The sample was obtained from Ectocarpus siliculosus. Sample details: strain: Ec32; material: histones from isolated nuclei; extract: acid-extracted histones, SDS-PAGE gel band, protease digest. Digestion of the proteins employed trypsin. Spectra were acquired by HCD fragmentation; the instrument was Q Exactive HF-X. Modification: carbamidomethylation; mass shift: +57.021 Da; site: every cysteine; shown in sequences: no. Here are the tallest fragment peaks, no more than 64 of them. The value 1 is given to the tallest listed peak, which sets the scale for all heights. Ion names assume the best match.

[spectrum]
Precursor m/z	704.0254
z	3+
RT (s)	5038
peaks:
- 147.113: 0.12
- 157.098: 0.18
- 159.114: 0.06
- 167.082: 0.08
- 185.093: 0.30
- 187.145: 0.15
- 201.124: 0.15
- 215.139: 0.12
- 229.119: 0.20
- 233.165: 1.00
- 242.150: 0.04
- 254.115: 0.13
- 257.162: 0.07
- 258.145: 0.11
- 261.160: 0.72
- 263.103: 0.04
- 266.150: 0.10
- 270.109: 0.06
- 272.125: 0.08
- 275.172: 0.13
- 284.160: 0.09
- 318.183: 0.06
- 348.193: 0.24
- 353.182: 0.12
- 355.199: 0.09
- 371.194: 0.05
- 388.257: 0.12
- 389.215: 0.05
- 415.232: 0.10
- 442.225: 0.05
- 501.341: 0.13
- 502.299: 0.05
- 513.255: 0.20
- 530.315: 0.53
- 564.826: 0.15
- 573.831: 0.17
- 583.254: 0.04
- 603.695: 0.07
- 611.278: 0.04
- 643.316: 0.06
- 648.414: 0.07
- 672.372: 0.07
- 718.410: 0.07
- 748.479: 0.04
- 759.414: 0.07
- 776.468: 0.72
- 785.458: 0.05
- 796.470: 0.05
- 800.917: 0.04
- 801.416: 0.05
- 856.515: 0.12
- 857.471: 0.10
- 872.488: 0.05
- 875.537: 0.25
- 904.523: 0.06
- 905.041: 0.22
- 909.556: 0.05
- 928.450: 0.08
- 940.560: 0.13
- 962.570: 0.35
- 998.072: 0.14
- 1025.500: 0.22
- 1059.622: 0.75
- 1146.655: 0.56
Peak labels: 147.11 (y1) | 187.15 (a2) | 215.14 (b2) | 415.23 (y4) | 513.26 (y10++) | 643.32 (y6) | 718.41 (b7) | 928.45 (y9) | 1025.50 (y10)
First choice: TLLYGGIFGYPGDINNPNGK - very likely
Modified residues: none; Explained intensity: 11%; Cleavages seen: 7 of 19; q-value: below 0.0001; From protein: fructose-bisphosphatase (FBP, D8LLS2); Organism: Ectocarpus siliculosus; Precursor neutral mass: 2109.054 Da; Residues the ladder does not order: T1-L2, L3-I7, F8-Y10, G12-I14, P17-G19
Another precursor seems to contribute: FLSPSVAGFLLQK [z=2] - 261.16 (b2) | 275.17 (y2) | 348.19 (b3) | 388.26 (y3) | 501.34 (y4) | 648.41 (y5) | 776.47 (y7) | 875.54 (y8) | 962.57 (y9) | 1059.62 (y10) | 1146.66 (y11)